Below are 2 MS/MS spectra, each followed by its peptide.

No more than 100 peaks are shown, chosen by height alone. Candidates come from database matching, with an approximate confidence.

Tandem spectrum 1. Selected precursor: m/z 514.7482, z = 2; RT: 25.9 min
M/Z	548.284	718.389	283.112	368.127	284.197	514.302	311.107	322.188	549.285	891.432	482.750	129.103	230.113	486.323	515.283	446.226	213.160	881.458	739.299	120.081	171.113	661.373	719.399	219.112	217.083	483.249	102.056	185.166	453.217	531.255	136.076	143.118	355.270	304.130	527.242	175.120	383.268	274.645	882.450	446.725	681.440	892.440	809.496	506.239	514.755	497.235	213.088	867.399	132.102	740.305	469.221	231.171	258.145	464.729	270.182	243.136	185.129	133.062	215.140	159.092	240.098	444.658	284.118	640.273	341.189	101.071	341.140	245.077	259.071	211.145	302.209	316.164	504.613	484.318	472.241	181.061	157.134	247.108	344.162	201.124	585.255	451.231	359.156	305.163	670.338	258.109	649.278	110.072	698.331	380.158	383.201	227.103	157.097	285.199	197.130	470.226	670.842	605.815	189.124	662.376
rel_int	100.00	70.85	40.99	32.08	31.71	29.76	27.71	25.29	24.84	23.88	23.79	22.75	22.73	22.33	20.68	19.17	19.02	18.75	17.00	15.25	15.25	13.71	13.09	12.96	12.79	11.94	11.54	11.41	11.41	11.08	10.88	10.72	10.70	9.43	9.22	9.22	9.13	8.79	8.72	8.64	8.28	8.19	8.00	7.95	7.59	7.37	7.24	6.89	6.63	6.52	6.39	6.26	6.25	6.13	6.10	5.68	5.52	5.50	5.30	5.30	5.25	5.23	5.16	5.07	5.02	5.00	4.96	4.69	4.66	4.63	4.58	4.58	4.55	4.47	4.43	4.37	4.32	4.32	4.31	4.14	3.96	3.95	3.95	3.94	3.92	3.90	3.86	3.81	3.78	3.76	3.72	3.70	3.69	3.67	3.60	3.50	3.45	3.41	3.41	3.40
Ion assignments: 175.120 -> y(1) +R; 322.188 -> y(2) +F; 451.231 -> y(3) +E; 548.284 -> y(4) +P; 274.645 -> y(4)++; 661.373 -> y(5) +I; 718.389 -> y(6) +G; 881.458 -> y(7) +Y; 311.107 -> b(2) +M(ox)Y; 368.127 -> b(3) +G; 305.163 -> y(2)-NH3; 531.255 -> y(4)-NH3; 247.108 -> b(2)-CH4SO; 304.130 -> b(3)-CH4SO; 283.112 -> a(2); 482.750 -> parent-CH4SO++; 506.239 -> parent-NH3++; 102.056 -> immonium E; 120.081 -> immonium F; 136.076 -> immonium Y; 284.118 -> a(2) isotope; 483.249 -> parent-CH4SO++ isotope; 549.285 -> y(4) isotope; 662.376 -> y(5) isotope; 719.399 -> y(6) isotope
ID: M(ox)YGIPEFR - 0.99

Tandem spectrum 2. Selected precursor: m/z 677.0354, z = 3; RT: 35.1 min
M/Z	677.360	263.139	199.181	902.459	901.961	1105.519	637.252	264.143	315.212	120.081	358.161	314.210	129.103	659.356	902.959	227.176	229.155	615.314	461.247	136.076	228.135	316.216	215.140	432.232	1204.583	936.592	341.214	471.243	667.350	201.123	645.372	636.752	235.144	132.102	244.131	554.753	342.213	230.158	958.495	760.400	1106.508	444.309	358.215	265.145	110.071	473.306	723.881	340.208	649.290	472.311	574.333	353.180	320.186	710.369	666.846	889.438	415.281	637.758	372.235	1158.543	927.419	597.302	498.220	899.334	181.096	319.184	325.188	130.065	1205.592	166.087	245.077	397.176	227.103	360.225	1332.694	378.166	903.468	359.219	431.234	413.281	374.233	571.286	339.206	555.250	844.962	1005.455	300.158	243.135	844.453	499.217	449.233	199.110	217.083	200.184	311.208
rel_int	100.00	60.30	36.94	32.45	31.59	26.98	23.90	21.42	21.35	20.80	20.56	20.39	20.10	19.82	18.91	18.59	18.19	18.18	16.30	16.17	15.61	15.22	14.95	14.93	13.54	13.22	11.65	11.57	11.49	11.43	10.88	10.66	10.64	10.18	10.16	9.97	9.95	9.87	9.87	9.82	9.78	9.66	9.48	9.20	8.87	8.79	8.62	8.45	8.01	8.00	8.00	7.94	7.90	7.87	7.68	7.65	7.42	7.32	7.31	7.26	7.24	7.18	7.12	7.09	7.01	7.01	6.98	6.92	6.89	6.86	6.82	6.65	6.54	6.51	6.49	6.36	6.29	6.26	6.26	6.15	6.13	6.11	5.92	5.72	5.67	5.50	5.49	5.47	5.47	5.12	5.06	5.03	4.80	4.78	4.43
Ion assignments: 461.247 -> y(4); 574.333 -> y(5) +L; 645.372 -> y(6) +A; 760.400 -> y(7) +D; 889.438 -> y(8) +E; 1105.519 -> y(10) +TD; 1204.583 -> y(11) +V; 1332.694 -> y(12) +K; 666.846 -> y(12)++; 844.453 -> y(15)++ +EII; 901.961 -> y(16)++ +D; 958.495 -> y(17)++ +L; 227.176 -> b(2) +LL; 471.243 -> b(4) +DE; 199.181 -> a(2); 314.210 -> a(3); 300.158 -> int DAL; 358.161 -> int LDE; 200.184 -> a(2) isotope; 667.350 -> y(12)++ isotope; 902.459 -> y(16)++ isotope; 902.959 -> y(16)++ 2nd isotope; 903.468 -> y(16)++ 3rd isotope; 1205.592 -> y(11) isotope
ID: LLDEIIKVTDEDALNTAR - 0.99

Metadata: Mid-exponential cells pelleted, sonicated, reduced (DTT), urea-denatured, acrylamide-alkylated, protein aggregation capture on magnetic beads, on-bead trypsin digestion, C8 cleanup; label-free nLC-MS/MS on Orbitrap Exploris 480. Recorded for this sample: organism: Desulfofundulus kuznetsovii; strain: TPOSR; material: cells; genotype: wild type; treatment: electron donor: lactate (control); dose: 20 mM; time: mid-exponential phase; setting: 55 °C. Proteins were cut into peptides with trypsin. Instrument used: Orbitrap Exploris 480. Fragmentation used: HCD.